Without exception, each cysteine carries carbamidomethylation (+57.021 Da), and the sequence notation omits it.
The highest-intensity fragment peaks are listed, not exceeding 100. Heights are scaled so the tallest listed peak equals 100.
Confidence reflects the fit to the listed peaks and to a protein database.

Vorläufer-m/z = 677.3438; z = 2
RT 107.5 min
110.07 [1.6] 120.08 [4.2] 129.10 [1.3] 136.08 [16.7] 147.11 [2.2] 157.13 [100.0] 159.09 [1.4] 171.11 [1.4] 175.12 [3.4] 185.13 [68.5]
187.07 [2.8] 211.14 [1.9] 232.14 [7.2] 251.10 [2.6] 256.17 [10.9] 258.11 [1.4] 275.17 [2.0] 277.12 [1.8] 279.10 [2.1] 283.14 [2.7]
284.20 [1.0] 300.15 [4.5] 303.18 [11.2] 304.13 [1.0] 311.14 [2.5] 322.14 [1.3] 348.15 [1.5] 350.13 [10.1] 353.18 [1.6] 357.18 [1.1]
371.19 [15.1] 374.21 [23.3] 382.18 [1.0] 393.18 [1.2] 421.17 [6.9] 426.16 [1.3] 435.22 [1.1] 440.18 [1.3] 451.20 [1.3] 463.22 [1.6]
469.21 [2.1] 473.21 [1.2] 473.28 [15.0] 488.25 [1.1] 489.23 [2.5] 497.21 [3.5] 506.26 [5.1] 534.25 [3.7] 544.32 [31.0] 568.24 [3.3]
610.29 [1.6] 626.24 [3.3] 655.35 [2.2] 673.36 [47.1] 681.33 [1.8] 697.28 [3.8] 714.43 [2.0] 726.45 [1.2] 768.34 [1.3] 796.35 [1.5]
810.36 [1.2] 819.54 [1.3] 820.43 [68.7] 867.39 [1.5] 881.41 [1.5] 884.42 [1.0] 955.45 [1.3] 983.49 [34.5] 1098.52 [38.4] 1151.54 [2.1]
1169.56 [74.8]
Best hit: AIADYFEAVAAGR - 0.99
Mass error: +0.4 ppm
Bond coverage: 11 of 12
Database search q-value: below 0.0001
Order not shown by the fragments: A1-I2
Annotation: 120.08: imm. F, 136.08: imm. Y, 157.13: a2+, 171.11: internal AV, 175.12: y1+, 185.13: b2+, 187.07: internal AD, 232.14: y2+, 251.10: internal DY-CO, 256.17: b3+, 277.12: internal FE, 279.10: internal DY, 283.14: internal YF-CO, 300.15: internal IAD, 303.18: y3+, 311.14: internal YF, 348.15: internal FEA, 350.13: internal ADY, 353.18: b4-H2O+, 371.19: b4+, 374.21: y4+, 426.16: internal DYF, 440.18: internal YFE, 463.22: internal IADY, 473.28: y5+, 497.21: internal ADYF, 506.26: a5+, 534.25: b5+, 544.32: y6+, 655.35: y7-H2O+, 673.36: y7+, 681.33: b6+, 810.36: b7+, 820.43: y8+, 983.49: y9+, 1098.52: y10+, 1151.54: y11-H2O+, 1169.56: y11+

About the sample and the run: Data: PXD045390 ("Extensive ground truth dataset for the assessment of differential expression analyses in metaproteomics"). Proteins were proteolysed with trypsin. Mass spectrometer: Orbitrap Exploris 480. Fragmentation method: HCD.